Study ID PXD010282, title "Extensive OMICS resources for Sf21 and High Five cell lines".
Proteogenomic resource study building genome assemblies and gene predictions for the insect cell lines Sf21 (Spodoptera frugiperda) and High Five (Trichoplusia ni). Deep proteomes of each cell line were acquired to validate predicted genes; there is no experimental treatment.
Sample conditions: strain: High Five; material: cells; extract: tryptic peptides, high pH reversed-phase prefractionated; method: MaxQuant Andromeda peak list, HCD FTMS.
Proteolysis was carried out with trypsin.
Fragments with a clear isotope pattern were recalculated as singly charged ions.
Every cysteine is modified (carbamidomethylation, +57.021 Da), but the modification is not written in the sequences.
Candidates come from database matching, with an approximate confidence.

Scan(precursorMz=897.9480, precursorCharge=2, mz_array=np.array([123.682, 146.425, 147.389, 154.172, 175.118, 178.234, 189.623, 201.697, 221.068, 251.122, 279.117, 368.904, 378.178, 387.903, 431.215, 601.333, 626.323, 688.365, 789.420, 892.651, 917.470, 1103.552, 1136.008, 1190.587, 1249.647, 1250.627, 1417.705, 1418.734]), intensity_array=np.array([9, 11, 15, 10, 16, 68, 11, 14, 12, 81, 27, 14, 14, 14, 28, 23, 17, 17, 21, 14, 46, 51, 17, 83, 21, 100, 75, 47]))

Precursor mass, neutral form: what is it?
Applying (m/z − 1.00728) × 2 yields 1793.881 Da.

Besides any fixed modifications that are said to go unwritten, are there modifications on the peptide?
No modification to report.

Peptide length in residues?
The peptide has 16 residues.

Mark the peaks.
m/z 1190.587: y10
m/z 251.122: a2
m/z 1417.705: y13
m/z 1103.552: y9
m/z 917.470: y8
m/z 279.117: b2
m/z 601.333: y5
m/z 789.420: y7
m/z 688.365: y6
m/z 175.118: y1

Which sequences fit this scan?
MFVGGLSWQTSPESLR (0.99)

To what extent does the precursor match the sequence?
With a calculated m/z of 897.9458, the error comes to +2.4 ppm.

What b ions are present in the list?
b2.

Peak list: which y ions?
y1, y5, y6, y7, y8, y9, y10 and y13.